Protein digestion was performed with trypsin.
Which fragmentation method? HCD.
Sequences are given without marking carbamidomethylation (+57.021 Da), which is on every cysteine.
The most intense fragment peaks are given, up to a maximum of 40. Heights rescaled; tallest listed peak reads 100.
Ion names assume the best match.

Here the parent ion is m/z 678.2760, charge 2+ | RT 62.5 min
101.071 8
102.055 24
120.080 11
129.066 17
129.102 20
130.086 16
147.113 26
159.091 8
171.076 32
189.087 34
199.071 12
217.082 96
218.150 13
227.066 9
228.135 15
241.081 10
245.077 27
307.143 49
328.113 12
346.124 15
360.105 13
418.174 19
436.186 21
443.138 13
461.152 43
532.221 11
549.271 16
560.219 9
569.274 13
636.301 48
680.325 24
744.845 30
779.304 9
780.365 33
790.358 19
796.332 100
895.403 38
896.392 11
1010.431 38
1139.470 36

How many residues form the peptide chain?
It contains 11 residues.

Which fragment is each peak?
| m/z | ion |
|---|---|
| 102.055 | E immonium |
| 129.102 | y(1)-H2O |
| 130.086 | y(1)-NH3 |
| 147.113 | y(1) |
| 189.087 | a(2) |
| 199.071 | b(2)-H2O |
| 217.082 | b(2) |
| 227.066 | internal-DE-H2O |
| 245.077 | internal-DE |
| 307.143 | y(2) |
| 328.113 | b(3)-H2O |
| 346.124 | b(3) |
| 360.105 | internal-DED |
| 418.174 | y(3)-H2O |
| 436.186 | y(3) |
| 443.138 | b(4)-H2O |
| 461.152 | b(4) |
| 532.221 | a(5) |
| 549.271 | y(4) |
| 560.219 | b(5) |
| 636.301 | y(5) |
| 779.304 | y(6)-NH3 |
| 796.332 | y(6) |
| 895.403 | y(7) |
| 1010.431 | y(8) |
| 1139.470 | y(9) |

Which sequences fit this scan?
TDEDVCSLECK
How sure: very strong